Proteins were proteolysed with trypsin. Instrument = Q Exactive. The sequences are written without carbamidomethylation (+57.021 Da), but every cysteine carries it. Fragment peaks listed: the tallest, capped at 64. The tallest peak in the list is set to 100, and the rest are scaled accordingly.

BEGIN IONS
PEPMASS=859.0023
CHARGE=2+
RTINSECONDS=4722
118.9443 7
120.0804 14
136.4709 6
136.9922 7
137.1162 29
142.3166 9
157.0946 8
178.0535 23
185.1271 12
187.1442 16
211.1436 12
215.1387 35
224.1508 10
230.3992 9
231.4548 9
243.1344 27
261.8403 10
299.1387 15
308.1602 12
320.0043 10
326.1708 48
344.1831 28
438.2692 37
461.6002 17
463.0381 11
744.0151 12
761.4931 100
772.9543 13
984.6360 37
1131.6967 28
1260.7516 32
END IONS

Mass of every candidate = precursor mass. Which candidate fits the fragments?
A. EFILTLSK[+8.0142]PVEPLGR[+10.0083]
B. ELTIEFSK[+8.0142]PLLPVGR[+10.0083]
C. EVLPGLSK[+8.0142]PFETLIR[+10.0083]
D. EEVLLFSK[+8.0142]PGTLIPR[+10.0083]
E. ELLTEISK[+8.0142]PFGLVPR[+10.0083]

Best fit: B
Matching b and y ions: 1 for A, 8 for B, 1 for C, 1 for D and 4 for E.

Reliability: very strong, 99%
Assignments: 120.0804 (immonium F), 185.1271 (y1+), 211.1436 (internal PL), 215.1387 (a2+), 224.1508 (internal SK[+8.0142]), 243.1344 (b2+), 326.1708 (b3-H2O+), 344.1831 (b3+), 438.2692 (y4+), 761.4931 (y7+), 984.6360 (y9+), 1131.6967 (y10+), 1260.7516 (y11+)